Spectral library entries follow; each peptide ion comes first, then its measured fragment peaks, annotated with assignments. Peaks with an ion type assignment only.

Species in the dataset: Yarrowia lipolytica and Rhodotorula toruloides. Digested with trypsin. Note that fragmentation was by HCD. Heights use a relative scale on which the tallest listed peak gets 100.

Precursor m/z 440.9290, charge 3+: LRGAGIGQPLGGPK
<peaks>
129.065  20 [GA internal]
129.101  18 [y_1-H2O]
130.085  14 [y_1-NH3]
147.112  25 [y_1]
186.087  36 [GQ internal]
226.153  7 [y_2-H2O]
244.165  24 [y_2]
284.676  70 [y_6²⁺]
301.186  15 [y_3]
304.187  8 [b_7-H2O²⁺]
325.188  7 [PLGG internal]
358.208  62 [y_4]
368.217  9 [b_8-H2O²⁺]
427.275  8 [a_5]
434.928  7 [precursor-H2O³⁺]
455.272  100 [b_5]
471.292  37 [y_5]
597.382  9 [a_7]
625.378  95 [b_7]
679.375  21 [y_7-NH3]
696.404  7 [y_7]
725.442  21 [a_8]
753.431  71 [b_8]
</peaks>
Confidence in the match: 0.95

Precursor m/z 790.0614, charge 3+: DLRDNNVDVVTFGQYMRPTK
<peaks>
120.080  17 [F immonium]
147.111  5 [y_1]
201.122  7 [a_2]
215.102  4 [VD internal]
221.127  5 [TF-CO internal]
249.122  4 [TF internal]
345.212  17 [y_3]
364.668  5 [b_6²⁺]
414.203  7 [b_7²⁺]
462.242  6 [y_7²⁺]
463.204  7 [b_8-NH3²⁺]
471.716  48 [b_8²⁺]
490.751  10 [y_8²⁺]
501.314  13 [y_4]
512.737  9 [b_9-NH3²⁺]
521.251  27 [b_9²⁺]
555.778  5 [y_9-NH3²⁺]
564.286  28 [y_9²⁺]
570.785  11 [b_10²⁺]
612.306  17 [b_11-H2O²⁺]
614.810  36 [y_10²⁺]
621.309  27 [b_11²⁺]
632.354  19 [y_5]
664.343  17 [y_11²⁺]
685.835  5 [b_12-H2O²⁺]
713.878  13 [y_12²⁺]
728.330  17 [b_6]
751.719  81 [y_19³⁺]
771.392  5 [y_13²⁺]
784.057  23 [precursor-H2O³⁺]
795.417  32 [y_6]
827.399  18 [b_7]
868.916  6 [b_15²⁺]
923.474  24 [y_7]
942.425  100 [b_8]
963.469  8 [y_8-NH3]
980.496  94 [y_8]
992.481  4 [y_17²⁺]
1012.485  43 [b_17²⁺]
1041.494  84 [b_9]
1110.545  5 [y_9-NH3]
1111.535  12 [b_19²⁺]
1112.563  6 [a_10]
1127.564  67 [y_9]
1140.561  43 [b_10]
1211.588  6 [y_10-NH3]
1223.601  19 [b_11-H2O]
1228.611  97 [y_10]
1241.614  24 [b_11]
1327.681  23 [y_11]
1388.677  6 [b_12]
1445.699  5 [b_13]
1541.781  6 [y_13]
</peaks>
Confidence in the match: 0.99